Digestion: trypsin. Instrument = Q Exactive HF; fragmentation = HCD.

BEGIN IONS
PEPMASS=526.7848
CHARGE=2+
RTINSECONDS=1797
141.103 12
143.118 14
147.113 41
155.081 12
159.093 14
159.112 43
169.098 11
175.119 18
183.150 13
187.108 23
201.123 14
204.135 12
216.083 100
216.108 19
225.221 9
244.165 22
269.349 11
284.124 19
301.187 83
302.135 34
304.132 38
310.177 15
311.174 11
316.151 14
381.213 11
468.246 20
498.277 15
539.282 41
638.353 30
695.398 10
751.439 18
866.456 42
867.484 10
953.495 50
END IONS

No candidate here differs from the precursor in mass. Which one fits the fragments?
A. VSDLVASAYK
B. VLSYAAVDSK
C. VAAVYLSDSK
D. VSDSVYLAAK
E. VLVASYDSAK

Result: A, VSDLVASAYK.

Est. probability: 99%
Peak assignments: y_9 at 953.495, a_2 at 159.112, y_8 at 866.456, y_5 at 539.282, y_1 at 147.113, b_3 at 302.135, y_6 at 638.353, b_2 at 187.108, y_4 at 468.246, b_3-18 at 284.124, y_7 at 751.439, y_2 at 310.177, internal-SDL at 316.151, b_2-18 at 169.098, y_3 at 381.213